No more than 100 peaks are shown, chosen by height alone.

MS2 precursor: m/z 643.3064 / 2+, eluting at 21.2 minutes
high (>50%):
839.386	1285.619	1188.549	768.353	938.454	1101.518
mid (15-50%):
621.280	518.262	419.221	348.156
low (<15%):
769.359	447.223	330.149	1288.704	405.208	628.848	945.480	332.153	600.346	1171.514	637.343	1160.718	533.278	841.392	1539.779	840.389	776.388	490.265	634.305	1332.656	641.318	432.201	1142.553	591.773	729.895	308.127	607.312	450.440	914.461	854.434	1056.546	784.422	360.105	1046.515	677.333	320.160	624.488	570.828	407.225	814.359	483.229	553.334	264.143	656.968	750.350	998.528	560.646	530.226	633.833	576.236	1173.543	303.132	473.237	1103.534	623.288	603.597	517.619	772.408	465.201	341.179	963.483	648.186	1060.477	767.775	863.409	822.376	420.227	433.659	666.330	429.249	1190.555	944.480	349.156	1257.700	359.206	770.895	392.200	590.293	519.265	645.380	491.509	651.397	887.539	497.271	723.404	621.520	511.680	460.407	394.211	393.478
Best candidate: PSYVAFTDTER (99%)
Mods: none; Monoisotopic mass: 1284.5986 Da; Explained intensity: 54%; Bonds covered: 7 of 10; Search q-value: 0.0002; Peptide ends: one end was not made by the enzyme; Order not fixed by the main ion series: T7-D8, T9-R11
Peak annotations: 320.16 a3+, 348.16 b3+, 349.16 b3+ isotope, 405.21 y3+, 447.22 b4+, 490.27 a5+, 518.26 b5+, 519.27 b5+ isotope, 621.28 y5+, 634.31 precursor-H2O++, 768.35 y6+, 769.36 y6+ isotope, 839.39 y7+, 840.39 y7+ isotope, 841.39 y7+ 2nd isotope, 938.45 y8+, 1101.52 y9+, 1171.51 y10-NH3+, 1188.55 y10+

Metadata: The sample derives from Homo sapiens. The peptides result from digestion with trypsin. The peptides were measured on maXis.